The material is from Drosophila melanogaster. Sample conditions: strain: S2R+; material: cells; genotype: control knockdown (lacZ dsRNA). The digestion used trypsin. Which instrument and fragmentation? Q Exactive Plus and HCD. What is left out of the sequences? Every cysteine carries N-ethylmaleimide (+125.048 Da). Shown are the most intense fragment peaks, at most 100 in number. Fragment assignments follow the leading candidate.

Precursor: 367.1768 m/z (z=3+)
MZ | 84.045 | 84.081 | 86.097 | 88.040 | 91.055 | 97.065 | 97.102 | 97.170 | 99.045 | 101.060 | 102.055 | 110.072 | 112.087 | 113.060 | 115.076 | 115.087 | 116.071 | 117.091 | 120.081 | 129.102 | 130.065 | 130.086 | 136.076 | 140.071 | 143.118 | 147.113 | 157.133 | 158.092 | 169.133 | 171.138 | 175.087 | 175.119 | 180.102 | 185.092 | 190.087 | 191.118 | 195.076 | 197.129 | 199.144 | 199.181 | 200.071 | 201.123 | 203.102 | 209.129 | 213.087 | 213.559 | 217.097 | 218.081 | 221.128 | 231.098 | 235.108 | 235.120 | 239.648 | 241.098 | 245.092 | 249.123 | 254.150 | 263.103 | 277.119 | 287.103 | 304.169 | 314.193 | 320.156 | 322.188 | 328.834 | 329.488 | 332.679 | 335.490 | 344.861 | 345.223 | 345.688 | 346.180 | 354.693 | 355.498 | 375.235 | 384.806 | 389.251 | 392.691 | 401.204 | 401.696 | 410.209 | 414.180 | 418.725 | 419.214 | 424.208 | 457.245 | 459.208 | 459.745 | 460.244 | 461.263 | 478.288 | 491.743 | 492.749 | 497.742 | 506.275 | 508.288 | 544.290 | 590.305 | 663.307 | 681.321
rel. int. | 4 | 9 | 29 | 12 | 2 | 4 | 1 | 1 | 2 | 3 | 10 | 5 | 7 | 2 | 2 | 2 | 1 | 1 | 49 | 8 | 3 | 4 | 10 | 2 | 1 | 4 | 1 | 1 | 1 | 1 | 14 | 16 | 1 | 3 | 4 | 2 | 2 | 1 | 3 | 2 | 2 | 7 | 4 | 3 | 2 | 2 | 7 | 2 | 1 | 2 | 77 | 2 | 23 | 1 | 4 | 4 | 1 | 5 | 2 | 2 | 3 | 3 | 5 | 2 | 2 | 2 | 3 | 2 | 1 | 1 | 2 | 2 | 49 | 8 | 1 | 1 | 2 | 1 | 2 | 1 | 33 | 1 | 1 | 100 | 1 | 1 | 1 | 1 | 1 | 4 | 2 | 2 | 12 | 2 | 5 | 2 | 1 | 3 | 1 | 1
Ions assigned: imm(E-H2O) 84.045; a1 88.040; imm(E) 102.055; imm(R-NH3) 112.087; imm(F) 120.081; y1-NH3 158.092; y1 175.119; internal-ET-CO 203.102; internal-ET-H2O 213.087; internal-ET 231.098; a2 235.108; y3++ 239.648; b2-H2O 245.092; internal-FE-CO 249.123; b2 263.103; internal-FE 277.119; y4++ 304.169; y2-NH3 314.193; y7+++ 328.834; y5-H2O++ 345.688; y5-NH3++ 346.180; y5++ 354.693; y6-H2O++ 410.209; y6++ 419.214; y3-NH3 461.263; y3 478.288; y7++ 492.749; y4-NH3 590.305
Best match: DFETEFRR [99%]
Mods: none
Chemical formula: C48H70N14O16
Theoretical neutral mass: 1098.5094 Da
Precursor error: -0.8 ppm
Backbone bonds with an ion: 6 of 7
Order not fixed by the main ion series: F6-R7